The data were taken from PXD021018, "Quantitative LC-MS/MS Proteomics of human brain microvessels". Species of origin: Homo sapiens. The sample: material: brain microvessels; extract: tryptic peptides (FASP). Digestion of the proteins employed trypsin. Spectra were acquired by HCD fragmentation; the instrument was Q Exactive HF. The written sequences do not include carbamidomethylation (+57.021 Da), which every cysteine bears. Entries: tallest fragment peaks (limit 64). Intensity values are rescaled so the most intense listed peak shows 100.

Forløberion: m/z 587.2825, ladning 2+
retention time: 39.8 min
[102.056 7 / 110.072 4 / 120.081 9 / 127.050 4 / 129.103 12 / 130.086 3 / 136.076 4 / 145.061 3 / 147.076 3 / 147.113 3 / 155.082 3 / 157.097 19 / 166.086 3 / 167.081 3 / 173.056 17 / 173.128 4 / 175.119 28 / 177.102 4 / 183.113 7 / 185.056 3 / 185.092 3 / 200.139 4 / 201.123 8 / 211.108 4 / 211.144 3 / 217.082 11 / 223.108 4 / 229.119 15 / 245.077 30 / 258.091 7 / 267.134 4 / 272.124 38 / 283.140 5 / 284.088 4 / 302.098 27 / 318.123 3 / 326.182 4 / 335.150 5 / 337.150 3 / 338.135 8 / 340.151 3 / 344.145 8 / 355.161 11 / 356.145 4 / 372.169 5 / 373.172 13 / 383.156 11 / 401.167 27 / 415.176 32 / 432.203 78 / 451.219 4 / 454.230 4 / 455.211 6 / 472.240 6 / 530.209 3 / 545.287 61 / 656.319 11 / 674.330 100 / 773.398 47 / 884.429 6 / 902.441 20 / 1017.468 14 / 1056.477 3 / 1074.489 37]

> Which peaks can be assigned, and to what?
175.12 y1 +R
335.15 y2 +C
432.20 y3 +P
545.29 y4 +L
674.33 y5 +E
773.40 y6 +V
902.44 y7 +E
1017.47 y8 +D
1074.49 y9 +G
157.10 b2 +VG
272.12 b3 +D
401.17 b4 +E
318.12 y2-NH3
415.18 y3-NH3
656.32 y5-H2O
884.43 y7-H2O
1056.48 y9-H2O
383.16 b4-H2O
129.10 a2
373.17 a4
145.06 int(GD-CO)
173.06 int(GD)
201.12 int(EV-CO)
211.11 int(EV-H2O)
211.14 int(LP)
217.08 int(DE-CO)
229.12 int(EV)
245.08 int(DE)
258.09 int(PC)
284.09 int(GDE-H2O)
302.10 int(GDE)
344.15 int(DEV)
102.06 immonium E

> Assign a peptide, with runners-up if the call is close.
VGDEVELPCR, probability 0.99